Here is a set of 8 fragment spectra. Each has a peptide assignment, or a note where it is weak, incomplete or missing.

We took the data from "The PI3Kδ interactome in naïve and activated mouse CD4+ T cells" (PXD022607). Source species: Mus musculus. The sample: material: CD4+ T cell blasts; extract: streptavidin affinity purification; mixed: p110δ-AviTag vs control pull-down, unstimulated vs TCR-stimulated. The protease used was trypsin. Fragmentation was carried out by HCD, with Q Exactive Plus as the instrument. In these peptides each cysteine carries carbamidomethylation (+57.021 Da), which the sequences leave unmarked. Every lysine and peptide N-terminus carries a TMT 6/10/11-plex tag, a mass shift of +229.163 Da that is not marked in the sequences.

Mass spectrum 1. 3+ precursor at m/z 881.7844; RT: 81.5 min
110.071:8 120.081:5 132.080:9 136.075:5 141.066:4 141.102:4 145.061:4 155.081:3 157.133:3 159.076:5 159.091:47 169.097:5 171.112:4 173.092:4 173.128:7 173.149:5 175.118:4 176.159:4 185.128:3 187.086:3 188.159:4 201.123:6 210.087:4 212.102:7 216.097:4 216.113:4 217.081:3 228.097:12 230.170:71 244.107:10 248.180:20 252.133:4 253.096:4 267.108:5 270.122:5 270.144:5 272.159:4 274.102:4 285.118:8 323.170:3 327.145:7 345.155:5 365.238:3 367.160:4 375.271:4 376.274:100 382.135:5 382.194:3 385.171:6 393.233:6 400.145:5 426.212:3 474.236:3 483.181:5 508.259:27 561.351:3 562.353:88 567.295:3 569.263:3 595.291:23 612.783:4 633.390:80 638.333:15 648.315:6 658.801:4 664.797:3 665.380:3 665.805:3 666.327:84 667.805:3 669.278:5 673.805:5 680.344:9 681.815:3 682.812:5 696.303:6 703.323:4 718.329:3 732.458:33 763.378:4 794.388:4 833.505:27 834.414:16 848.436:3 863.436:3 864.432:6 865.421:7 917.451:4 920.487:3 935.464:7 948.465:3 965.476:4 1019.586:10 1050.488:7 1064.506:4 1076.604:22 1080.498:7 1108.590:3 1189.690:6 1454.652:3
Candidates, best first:
- YDSAQATDGSGTALGWTVAWK (0.75)
Fragment matches: 136.075: immonium Y | 141.066: int SA-H2O | 145.061: int GS | 155.081: int AT-H2O | 157.133: int AL-CO | 159.076: int SA | 159.091: immonium W | 171.112: int LG | 173.092: int AT | 173.128: int TV-CO | 185.128: int AL | 201.123: int TV | 216.113: int GW-CO | 217.081: int TD | 230.170: cleaved tag | 244.107: int GW | 272.159: int TVA | 274.102: int DSA | 327.145: int GWT-H2O | 345.155: int GWT | 365.238: a1 | 376.274: y1 | 393.233: b1 | 508.259: b2 | 562.353: y2 | 567.295: a3 | 595.291: b3 | 633.390: y3 | 638.333: a4 | 648.315: b4-H2O | 666.327: b4 | 732.458: y4 | 794.388: b5 | 833.505: y5 | 865.421: b6 | 948.465: b7-H2O | 1019.586: y6 | 1076.604: y7 | 1189.690: y8 | 1454.652: b13

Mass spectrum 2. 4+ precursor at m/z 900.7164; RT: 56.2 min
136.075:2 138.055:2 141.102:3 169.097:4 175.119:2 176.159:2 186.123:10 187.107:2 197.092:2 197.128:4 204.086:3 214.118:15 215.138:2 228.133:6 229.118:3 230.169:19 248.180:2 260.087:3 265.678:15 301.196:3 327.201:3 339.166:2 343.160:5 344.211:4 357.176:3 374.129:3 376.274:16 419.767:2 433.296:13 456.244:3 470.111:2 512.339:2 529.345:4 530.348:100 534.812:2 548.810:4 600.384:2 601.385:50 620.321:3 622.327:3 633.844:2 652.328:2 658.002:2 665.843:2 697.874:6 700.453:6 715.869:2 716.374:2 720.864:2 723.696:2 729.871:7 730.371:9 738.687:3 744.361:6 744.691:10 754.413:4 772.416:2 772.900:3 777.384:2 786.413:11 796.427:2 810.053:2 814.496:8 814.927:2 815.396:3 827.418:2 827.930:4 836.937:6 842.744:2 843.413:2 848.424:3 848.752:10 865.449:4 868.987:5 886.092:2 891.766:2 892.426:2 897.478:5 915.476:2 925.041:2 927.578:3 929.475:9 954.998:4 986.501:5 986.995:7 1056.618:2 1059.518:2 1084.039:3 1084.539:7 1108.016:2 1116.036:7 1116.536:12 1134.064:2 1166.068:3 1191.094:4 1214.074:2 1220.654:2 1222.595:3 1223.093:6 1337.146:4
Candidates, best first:
- NHKEEM[Oxidation]SQLTGQN[Deamidated]SGDVNVEINVAPGK (0.55)
- NHKEEM[Oxidation]SQLTGQNSGDVN[Deamidated]VEINVAPGK (0.30)
The fragments leave the site open.
Fragment matches, taking the likeliest candidate: 141.102: int AP-CO | 169.097: int AP | 186.123: int VN-CO | 197.128: int LT-H2O | 214.118: int VN | 215.138: int LT | 228.133: int IN | 229.118: int VE | 230.169: cleaved tag | 260.087: int N[Deamidated]SG | 265.678: y3++ | 301.196: y4++ | 327.201: int INV | 339.166: int EIN-H2O | 343.160: int NVE | 344.211: b1 | 357.176: int EIN | 376.274: y1 | 419.767: b3++ | 433.296: y2 | 456.244: int NVEI | 512.339: y3-H2O | 530.348: y3 | 548.810: b5++ | 601.385: y4 | 622.327: b6++ | 665.843: b7++ | 700.453: y5 | 720.864: b8-H2O++ | 729.871: b8++ | 730.371: b8++ M+1 | 744.691: b16+++ | 786.413: b9++ | 814.496: y6 | 827.930: b10-H2O++ | 836.937: b10++ | 848.752: b19+++ | 865.449: b11++ | 891.766: b20+++ | 927.578: y7 | 929.475: b12++ | 986.995: b13++ | 1056.618: y8 | 1108.016: b16-NH3++ | 1116.536: b16++ | 1166.068: b17++ | 1214.074: b18-H2O++ | 1223.093: b18++ | 1337.146: b20++

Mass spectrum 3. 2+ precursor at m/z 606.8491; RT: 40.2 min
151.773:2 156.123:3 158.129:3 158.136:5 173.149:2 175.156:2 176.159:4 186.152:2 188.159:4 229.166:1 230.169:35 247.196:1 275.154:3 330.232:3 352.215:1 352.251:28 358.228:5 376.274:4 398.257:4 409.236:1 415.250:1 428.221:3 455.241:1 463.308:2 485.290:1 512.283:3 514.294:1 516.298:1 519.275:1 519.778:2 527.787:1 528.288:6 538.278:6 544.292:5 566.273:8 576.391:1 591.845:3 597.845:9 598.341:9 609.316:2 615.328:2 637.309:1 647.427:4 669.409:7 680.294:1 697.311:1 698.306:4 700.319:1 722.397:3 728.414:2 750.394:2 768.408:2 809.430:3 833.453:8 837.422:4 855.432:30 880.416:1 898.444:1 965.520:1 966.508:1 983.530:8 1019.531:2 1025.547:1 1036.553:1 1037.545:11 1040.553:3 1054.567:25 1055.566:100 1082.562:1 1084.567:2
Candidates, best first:
- QGEALSK with a sodium ion in place of a proton (+21.982 Da) (unlocalised) (0.40)
Fragment matches: 230.169: cleaved tag | 330.232: a1 | 358.228: b1 | 376.274: y1 | 415.250: b2 | 463.308: y2 | 538.278: a3 | 566.273: b3 | 576.391: y3 | 597.845: prec-H2O++ | 598.341: prec-NH3++ | 609.316: a4 | 637.309: b4 | 647.427: y4 | 722.397: a5 | 750.394: b5 | 809.430: a6 | 837.422: b6

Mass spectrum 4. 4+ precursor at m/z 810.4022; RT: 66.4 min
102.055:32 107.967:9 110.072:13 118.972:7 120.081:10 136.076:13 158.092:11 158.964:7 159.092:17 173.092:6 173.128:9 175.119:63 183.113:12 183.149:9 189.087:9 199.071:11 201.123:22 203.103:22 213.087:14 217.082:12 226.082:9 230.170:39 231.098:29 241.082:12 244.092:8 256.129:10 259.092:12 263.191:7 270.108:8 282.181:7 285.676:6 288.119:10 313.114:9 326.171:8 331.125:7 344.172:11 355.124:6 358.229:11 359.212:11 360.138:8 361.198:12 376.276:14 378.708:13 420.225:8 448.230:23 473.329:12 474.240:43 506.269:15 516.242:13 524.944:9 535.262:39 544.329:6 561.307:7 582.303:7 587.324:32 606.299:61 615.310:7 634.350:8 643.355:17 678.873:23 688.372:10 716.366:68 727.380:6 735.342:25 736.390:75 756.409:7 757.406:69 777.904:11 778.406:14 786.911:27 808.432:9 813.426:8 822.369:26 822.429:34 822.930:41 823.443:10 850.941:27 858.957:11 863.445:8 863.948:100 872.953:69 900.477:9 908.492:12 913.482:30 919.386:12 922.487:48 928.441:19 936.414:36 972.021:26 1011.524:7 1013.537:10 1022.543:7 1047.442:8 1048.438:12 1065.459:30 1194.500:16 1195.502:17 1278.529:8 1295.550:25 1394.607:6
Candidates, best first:
- EDLEPDKADTATVVTEENSEASSWR picked at isotope +1 (0.99)
Bond coverage: 24 of 24
Fragment matches: 102.055: immonium E | 158.092: y1-NH3 | 159.092: immonium W | 173.092: int TA | 173.128: int TV-CO | 175.119: y1 | 183.113: int TV-H2O | 189.087: int DT-CO | 199.071: int DT-H2O | 201.123: int TV | 203.103: int TE-CO | 213.087: int PD | 217.082: int DT | 226.082: int EN-H2O | 230.170: cleaved tag | 231.098: int TE | 241.082: int EE-H2O | 244.092: int EN | 259.092: int EE | 270.108: int ADT-H2O | 288.119: int ADT | 313.114: int ENS-H2O | 331.125: int ENS | 344.172: y2-NH3 | 359.212: b1 | 360.138: int TEE | 361.198: y2 | 448.230: y3 | 474.240: b2 | 535.262: y4 | 544.329: int DKA | 587.324: b3 | 606.299: y5 | 634.350: b7-H2O++ | 643.355: b7++ | 678.873: b8++ | 688.372: a4 | 716.366: b4 | 727.380: b9-H2O++ | 735.342: y6 | 736.390: b9++ | 756.409: int PDKAD | 757.406: int PDKAD M+1 | 777.904: b10-H2O++ | 778.406: b10-H2O++ M+1 | 786.911: b10++ | 813.426: b5 | 822.369: y7 | 822.429: b11++ | 822.930: b11++ M+1 | 863.948: b12-H2O++ | 872.953: b12++ | 913.482: b13-H2O++ | 919.386: y8-NH3 | 922.487: b13++ | 928.441: b6 | 936.414: y8 | 972.021: b14++ | 1013.537: b15-H2O++ | 1022.543: b15++ | 1047.442: y9-H2O | 1048.438: y9-NH3 | 1065.459: y9 | 1194.500: y10 | 1195.502: y10 M+1 | 1278.529: y11-NH3 | 1295.550: y11 | 1394.607: y12

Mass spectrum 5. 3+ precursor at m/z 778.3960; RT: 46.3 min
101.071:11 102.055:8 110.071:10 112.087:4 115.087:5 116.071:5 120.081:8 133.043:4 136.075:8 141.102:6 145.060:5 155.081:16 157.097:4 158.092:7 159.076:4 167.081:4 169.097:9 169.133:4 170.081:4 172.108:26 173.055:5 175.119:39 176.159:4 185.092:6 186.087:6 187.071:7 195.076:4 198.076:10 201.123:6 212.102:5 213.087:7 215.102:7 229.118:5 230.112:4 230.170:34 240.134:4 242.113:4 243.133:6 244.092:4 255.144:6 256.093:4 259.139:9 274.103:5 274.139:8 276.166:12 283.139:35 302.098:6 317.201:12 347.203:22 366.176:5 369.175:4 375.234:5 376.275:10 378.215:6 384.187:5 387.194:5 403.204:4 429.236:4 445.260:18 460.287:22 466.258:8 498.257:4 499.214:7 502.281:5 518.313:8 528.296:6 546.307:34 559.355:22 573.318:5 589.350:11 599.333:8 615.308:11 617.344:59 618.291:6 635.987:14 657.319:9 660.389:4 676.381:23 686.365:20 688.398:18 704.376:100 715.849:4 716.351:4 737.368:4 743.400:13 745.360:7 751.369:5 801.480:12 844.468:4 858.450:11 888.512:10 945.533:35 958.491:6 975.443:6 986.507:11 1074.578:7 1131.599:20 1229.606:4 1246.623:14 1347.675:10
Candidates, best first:
- SQTASPGQTN[Deamidated]GEGSLEVLATR (0.90)
Mass error: -2.0 ppm; Bond coverage: 19 of 20
Fragment matches: 101.071: immonium Q | 102.055: immonium E | 112.087: immonium R-NH3 | 145.060: int GS | 155.081: int PG | 157.097: int SP-CO | 158.092: y1-NH3 | 159.076: int AS | 167.081: int SP-H2O | 173.055: int N[Deamidated]G | 175.119: y1 | 185.092: int SP | 186.087: int GQ | 187.071: int GE | 201.123: int SL | 212.102: int QT-H2O | 229.118: int EV | 230.112: int QT | 230.170: cleaved tag | 242.113: int SPG | 243.133: int LE | 244.092: int GEG | 256.093: int TN[Deamidated]G-H2O | 259.139: y2-NH3 | 274.103: int TN[Deamidated]G | 276.166: y2 | 283.139: int PGQ | 302.098: int N[Deamidated]GE | 317.201: b1 | 347.203: y3 | 384.187: int PGQT | 429.236: int SLEV | 445.260: b2 | 460.287: y4 | 499.214: int PGQTN[Deamidated] | 518.313: a3 | 528.296: b3-H2O | 546.307: b3 | 559.355: y5 | 589.350: a4 | 599.333: b4-H2O | 615.308: y12-NH3++ | 617.344: b4 | 676.381: a5 | 686.365: b5-H2O | 688.398: y6 | 704.376: b5 | 801.480: y7 | 858.450: b7 | 888.512: y8 | 945.533: y9 | 986.507: b8 | 1074.578: y10 | 1131.599: y11 | 1229.606: y12-NH3 | 1246.623: y12 | 1347.675: y13

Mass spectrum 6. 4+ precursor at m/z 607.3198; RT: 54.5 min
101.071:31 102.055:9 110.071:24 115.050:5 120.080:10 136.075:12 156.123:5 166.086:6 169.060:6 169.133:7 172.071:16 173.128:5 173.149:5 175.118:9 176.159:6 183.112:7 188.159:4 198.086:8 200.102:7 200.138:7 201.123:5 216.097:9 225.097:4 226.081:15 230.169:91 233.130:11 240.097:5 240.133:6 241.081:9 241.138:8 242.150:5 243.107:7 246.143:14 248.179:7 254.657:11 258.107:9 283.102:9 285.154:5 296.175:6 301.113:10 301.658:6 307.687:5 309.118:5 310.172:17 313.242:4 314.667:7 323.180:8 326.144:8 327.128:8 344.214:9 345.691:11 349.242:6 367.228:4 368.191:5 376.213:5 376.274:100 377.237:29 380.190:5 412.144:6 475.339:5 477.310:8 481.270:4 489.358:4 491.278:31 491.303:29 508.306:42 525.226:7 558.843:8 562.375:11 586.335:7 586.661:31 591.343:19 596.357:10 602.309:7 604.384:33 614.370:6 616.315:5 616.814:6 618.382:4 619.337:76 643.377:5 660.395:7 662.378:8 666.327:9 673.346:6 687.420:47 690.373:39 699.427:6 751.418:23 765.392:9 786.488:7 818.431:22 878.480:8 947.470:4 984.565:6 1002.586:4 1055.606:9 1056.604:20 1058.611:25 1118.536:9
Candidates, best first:
- FNQAQEGNIQNTVM[Oxidation]LDK picked at isotope +2 (0.95)
Bond coverage: 11 of 16
Fragment matches: 101.071: immonium Q | 102.055: immonium E | 120.080: immonium F | 230.169: cleaved tag | 283.102: int EGN-H2O | 285.154: int GNI | 301.113: int EGN | 344.214: y4-CH4SO++ | 349.242: a1 | 376.213: y4++ | 376.274: y1 | 377.237: b1 | 491.278: b2 | 491.303: y2 | 591.343: a3 | 602.309: prec-H2O++++ | 604.384: y3 | 619.337: b3 | 662.378: a4 | 673.346: b4-NH3 | 687.420: y4-CH4SO | 690.373: b4 | 751.418: y4 | 786.488: y5-CH4SO | 818.431: b5 | 947.470: b6 | 1118.536: b8

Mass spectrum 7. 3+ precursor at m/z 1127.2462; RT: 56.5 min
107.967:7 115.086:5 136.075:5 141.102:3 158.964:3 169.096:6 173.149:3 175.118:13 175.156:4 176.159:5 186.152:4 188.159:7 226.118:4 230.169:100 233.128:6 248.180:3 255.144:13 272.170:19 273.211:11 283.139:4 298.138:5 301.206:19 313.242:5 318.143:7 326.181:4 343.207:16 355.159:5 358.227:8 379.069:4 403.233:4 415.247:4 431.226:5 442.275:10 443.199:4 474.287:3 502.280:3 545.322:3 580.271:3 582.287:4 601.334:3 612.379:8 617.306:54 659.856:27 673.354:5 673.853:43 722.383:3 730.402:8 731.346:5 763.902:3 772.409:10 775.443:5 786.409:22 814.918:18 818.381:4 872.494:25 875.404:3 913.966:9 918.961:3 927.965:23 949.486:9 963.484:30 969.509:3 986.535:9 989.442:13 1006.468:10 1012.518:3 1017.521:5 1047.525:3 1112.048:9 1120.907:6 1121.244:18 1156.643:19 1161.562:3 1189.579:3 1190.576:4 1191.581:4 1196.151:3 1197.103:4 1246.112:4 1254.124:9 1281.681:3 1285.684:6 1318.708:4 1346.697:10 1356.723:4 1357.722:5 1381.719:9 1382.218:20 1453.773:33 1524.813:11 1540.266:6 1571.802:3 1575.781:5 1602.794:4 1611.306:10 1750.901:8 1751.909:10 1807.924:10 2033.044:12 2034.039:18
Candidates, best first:
- AGGSN[Deamidated]GGSGNKPQGPEAPAEGLNPYGLVAPR picked at isotope +1 (0.90)
Bond coverage: 26 of 30
Fragment matches: 136.075: immonium Y | 141.102: int AP-CO | 169.096: int AP | 175.118: y1 | 226.118: int PQ | 230.169: cleaved tag | 255.144: y2-NH3 | 272.170: y2 | 273.211: a1 | 283.139: int PQG | 298.138: int PEA | 301.206: b1 | 318.143: int PYG | 326.181: y3-NH3 | 343.207: y3 | 355.159: int GPEA | 358.227: b2 | 415.247: b3 | 431.226: int PYGL | 442.275: y4 | 474.287: a4 | 502.280: b4 | 580.271: int PQGPEA | 582.287: int PAEGLN | 601.334: int PYGLVA | 612.379: y6 | 617.306: b5 | 673.853: b11++ | 722.383: b12++ | 731.346: b7 | 775.443: y7 | 786.409: b13++ | 814.918: b14++ | 818.381: b8 | 872.494: y8 | 875.404: b9 | 918.961: b16-H2O++ | 927.965: b16++ | 963.484: b17++ | 969.509: y9-NH3 | 986.535: y9 | 989.442: b10 | 1047.525: b19++ | 1112.048: b20++ | 1120.907: prec-H2O+++ | 1121.244: prec-NH3+++ | 1156.643: y11 | 1197.103: b22++ | 1254.124: b23++ | 1285.684: y12 | 1318.708: a11 | 1346.697: b11 | 1356.723: y13 | 1357.722: y13 M+1 | 1381.719: y26++ | 1382.218: y26++ M+1 | 1453.773: y14 | 1524.813: y15 | 1571.802: b13 | 1750.901: y17 | 1751.909: y17 M+1 | 1807.924: y18 | 2033.044: y20 | 2034.039: y20 M+1

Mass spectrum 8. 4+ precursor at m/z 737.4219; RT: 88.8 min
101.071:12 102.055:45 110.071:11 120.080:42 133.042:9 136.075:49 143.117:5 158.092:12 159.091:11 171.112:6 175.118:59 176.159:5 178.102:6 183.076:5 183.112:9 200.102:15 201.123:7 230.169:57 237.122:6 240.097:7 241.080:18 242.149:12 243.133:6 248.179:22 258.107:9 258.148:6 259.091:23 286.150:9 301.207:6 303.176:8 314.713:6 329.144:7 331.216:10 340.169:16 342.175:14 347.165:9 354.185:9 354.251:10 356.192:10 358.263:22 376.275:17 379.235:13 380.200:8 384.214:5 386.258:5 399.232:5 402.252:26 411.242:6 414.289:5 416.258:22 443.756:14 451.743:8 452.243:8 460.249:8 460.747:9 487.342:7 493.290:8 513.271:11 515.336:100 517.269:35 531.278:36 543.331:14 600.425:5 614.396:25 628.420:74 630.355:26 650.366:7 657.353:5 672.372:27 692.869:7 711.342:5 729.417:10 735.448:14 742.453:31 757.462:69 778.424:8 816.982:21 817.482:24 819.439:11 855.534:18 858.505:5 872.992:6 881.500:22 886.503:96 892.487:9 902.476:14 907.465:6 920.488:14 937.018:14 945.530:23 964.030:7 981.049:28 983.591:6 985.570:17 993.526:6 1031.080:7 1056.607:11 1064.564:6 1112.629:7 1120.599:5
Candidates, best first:
- TALIEEVAQEYKEQLQVVLQR picked at isotope +1 (0.99)
Bond coverage: 19 of 20
Fragment matches: 101.071: immonium Q | 102.055: immonium E | 136.075: immonium Y | 143.117: int VA-CO | 158.092: y1-NH3 | 171.112: int VA | 175.118: y1 | 200.102: int AQ | 230.169: cleaved tag | 240.097: int QE-H2O | 241.080: int EE-H2O | 242.149: int QL | 243.133: int IE | 258.107: int QE | 259.091: int EE | 286.150: y2-NH3 | 303.176: y2 | 329.144: int AQE | 331.216: b1 | 399.232: y3-NH3 | 402.252: b2 | 416.258: y3 | 487.342: a3 | 515.336: b3 | 600.425: a4 | 614.396: y5 | 628.420: b4 | 650.366: int EYK | 735.448: y10++ | 742.453: y6 | 757.462: b5 | 778.424: int QEYK | 816.982: y11++ | 817.482: y11++ M+1 | 855.534: y7 | 858.505: a6 | 872.992: y12-NH3++ | 881.500: y12++ | 886.503: b6 | 937.018: y13-NH3++ | 945.530: y13++ | 981.049: y14++ | 983.591: y8 | 985.570: b7 | 1056.607: b8 | 1112.629: y9